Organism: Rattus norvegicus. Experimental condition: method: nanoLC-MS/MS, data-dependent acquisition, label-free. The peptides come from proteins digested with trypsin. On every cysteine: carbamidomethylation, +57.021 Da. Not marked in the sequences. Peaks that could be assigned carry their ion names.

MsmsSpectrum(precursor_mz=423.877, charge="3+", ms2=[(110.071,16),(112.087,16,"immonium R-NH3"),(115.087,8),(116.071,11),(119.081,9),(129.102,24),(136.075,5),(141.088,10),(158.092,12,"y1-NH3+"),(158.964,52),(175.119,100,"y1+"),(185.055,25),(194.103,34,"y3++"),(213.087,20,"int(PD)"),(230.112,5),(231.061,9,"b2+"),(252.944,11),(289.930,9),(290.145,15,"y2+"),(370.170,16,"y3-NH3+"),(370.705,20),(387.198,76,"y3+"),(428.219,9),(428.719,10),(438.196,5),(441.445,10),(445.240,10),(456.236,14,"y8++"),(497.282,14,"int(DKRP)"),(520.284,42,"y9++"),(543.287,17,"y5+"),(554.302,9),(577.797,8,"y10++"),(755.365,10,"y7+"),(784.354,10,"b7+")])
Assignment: DDKRPDGVPDR - 99%
Monoisotopic mass: 1268.6109 Da
Intensity explained: 61%
Observed mass: 1268.609 Da